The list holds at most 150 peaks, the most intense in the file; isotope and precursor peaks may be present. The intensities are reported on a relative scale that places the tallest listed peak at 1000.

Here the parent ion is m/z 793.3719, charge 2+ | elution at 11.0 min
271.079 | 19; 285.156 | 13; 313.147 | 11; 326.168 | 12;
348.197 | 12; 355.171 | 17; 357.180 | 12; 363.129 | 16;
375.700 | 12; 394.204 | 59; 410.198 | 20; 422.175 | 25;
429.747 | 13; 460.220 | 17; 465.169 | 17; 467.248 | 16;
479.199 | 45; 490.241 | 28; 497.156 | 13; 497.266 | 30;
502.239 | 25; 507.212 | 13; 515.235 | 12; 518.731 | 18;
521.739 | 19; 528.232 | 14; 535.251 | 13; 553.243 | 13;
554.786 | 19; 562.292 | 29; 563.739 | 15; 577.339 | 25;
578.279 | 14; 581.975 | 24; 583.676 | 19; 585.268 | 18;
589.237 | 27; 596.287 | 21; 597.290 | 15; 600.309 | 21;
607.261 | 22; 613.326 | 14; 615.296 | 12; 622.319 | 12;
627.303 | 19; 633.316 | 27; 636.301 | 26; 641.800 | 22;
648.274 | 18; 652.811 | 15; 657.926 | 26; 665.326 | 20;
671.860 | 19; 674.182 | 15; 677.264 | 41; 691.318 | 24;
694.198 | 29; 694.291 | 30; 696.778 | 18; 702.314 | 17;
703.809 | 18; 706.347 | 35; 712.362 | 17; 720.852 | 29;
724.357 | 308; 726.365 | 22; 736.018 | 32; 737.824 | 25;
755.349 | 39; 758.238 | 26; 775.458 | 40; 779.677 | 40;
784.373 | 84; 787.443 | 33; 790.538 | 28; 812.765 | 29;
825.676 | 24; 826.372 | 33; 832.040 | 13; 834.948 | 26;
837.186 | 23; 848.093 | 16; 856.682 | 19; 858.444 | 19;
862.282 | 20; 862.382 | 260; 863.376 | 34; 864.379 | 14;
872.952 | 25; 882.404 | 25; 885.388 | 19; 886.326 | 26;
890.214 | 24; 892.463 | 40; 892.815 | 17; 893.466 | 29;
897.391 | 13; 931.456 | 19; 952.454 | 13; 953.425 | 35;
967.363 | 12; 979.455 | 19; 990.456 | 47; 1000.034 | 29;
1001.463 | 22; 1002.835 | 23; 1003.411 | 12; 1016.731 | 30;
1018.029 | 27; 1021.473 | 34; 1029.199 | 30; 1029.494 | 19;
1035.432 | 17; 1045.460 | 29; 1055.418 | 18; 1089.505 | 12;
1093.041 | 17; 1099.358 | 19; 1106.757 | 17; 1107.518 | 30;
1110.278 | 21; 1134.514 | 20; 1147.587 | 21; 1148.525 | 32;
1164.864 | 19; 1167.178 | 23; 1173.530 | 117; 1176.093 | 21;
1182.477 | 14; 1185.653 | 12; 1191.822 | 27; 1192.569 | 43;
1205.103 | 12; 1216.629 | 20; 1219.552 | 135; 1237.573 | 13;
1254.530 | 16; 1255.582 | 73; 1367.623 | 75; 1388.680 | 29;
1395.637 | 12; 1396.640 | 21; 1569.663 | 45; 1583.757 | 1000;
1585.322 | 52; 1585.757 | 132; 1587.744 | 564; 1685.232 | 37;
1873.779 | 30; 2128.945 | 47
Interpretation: TTQPPAQPASQGSGSTA (good, 90%)
Calculated mass: 1584.7380 Da
Matched intensity: 25%
Cleavages seen: 8 of 16
Organism: Rattus norvegicus
Annotated peaks: {"313.147": "b3-H2O", "394.204": "int. QPPA", "410.198": "b4-H2O", "422.175": "y5", "479.199": "y6", "528.232": "int. PASQGS", "562.292": "int. PPAQPA", "578.279": "b6-H2O", "589.237": "y7-H2O", "596.287": "b6", "597.290": "b6 iso1", "607.261": "y7", "677.264": "y8-NH3", "694.291": "y8", "706.347": "b7-H2O", "724.357": "b7", "784.373": "p-H2O++", "862.382": "y10", "863.376": "y10 iso1", "864.379": "y10 iso2", "892.463": "b9", "893.466": "b9 iso1", "979.455": "b10", "990.456": "y11", "1089.505": "b11-H2O", "1107.518": "b11", "1237.573": "y14-H2O", "1255.582": "y14", "1367.623": "a15", "1395.637": "b15"}

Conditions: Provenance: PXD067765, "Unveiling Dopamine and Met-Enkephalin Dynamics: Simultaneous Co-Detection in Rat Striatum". The sample is from Rattus norvegicus. Experimental condition: material: striatal slice releasate; extract: C18 microbead capture. These are peptides measured without any protease digest. Data acquired on timsTOF Pro 2.